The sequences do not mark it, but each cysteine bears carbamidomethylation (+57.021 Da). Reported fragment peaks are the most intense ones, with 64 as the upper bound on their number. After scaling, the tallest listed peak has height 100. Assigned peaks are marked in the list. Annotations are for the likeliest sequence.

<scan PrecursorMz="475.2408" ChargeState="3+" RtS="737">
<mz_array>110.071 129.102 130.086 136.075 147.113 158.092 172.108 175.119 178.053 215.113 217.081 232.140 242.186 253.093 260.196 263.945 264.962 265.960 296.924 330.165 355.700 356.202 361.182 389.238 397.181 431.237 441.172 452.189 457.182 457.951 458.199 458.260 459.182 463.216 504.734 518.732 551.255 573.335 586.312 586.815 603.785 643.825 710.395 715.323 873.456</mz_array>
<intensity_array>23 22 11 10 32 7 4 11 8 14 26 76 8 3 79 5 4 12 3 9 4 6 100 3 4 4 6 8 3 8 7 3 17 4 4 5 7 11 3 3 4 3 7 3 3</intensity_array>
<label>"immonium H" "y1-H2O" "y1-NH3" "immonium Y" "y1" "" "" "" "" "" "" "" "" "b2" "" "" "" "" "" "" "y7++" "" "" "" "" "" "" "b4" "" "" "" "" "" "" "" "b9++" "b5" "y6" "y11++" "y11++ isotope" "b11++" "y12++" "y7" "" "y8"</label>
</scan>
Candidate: HDAQVYHGQLGAK
Reliability: confident
Not ruled out: n/a
Molecular formula: C62H94N20O19
Error: +0.1 ppm
Explained intensity: 27%
Bond coverage: 9 of 12
Measured neutral mass: 1422.701 Da

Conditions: Conditions of this sample: material: biological traces on historical clothing; extract: SDS-PAGE single band, trypsin digest. The peptides come from proteins digested with trypsin. Spectra from Orbitrap Astral.